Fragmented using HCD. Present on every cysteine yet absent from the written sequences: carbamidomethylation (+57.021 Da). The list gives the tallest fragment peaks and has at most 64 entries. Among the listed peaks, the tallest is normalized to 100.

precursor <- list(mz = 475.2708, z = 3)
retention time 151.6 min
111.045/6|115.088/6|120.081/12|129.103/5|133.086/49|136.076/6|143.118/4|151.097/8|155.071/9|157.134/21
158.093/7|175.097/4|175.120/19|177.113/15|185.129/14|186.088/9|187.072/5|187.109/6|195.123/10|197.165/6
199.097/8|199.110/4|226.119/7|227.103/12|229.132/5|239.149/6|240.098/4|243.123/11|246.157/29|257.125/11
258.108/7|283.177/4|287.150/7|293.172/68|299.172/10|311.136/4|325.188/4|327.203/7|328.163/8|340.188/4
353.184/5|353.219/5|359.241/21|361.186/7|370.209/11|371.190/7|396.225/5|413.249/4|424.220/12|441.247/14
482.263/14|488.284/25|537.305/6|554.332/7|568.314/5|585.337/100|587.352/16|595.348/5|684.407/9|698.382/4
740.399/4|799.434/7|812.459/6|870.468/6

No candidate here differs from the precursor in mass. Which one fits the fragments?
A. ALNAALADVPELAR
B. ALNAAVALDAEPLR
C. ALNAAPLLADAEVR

ALNAALADVPELAR, listed as A. The b and y ions that match come to 15 for A, 7 for B and 5 for C.

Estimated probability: 0.99
Assigned peaks:
y5	585.337
y5++	293.172
y2	246.157
y4	488.284
a2	157.134
y3	359.241
y1	175.120
b2	185.129
b5	441.247
b5-NH3	424.220
int. PE	227.103
int. NAA	257.125
b4	370.209
b3	299.172
y6	684.407
int. NA	186.088
int. AALA	327.203
y1-NH3	158.093
b6	554.332
y7	799.434
y8	870.468
b6-NH3	537.305
int. AD	187.072
b4-NH3	353.184
y5-NH3	568.314
y2-NH3	229.132
b8	740.399
int. PEL	340.188
int. PE-CO	199.110
a5	413.249